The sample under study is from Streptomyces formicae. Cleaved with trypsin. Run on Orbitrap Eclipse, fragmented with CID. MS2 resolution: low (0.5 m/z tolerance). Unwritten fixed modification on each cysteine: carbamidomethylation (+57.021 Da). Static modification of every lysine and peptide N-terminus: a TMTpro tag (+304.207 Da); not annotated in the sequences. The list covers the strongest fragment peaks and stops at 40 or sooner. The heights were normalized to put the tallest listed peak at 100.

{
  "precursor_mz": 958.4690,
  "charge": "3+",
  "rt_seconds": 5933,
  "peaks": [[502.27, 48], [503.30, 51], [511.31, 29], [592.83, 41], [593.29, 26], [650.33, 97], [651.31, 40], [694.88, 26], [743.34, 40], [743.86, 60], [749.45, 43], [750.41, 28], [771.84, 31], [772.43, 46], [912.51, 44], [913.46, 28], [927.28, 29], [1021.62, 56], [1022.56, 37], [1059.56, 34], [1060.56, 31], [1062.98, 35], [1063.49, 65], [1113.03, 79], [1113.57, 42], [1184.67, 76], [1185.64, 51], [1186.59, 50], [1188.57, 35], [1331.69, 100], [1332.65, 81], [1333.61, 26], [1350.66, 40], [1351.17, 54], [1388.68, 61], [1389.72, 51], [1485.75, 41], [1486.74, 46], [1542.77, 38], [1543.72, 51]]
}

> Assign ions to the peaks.
503.30 y4 | 650.33 y5 | 749.45 y6 | 912.51 y7 | 1059.56 y8 | 1188.57 y9 | 1388.68 y11 | 1542.77 y13 | 771.84 y13++ | 927.28 y15++ | 1021.62 b8 | 511.31 b8++ | 1184.67 b9 | 593.29 b9++ | 1331.69 b10 | 1063.49 b17++ | 1113.03 b18++ | 694.88 y11++ or b11++ | 743.34 y12++ or b12++ | 1485.75 y12 or b12 | 651.31 y5 isotope | 913.46 y7 isotope | 1022.56 b8 isotope | 1185.64 b9 isotope | 1332.65 b10 isotope | 1389.72 y11 isotope

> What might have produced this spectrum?
STGIADTAYFGPEAEFYVFDNVR
Confidence: almost certain, 99%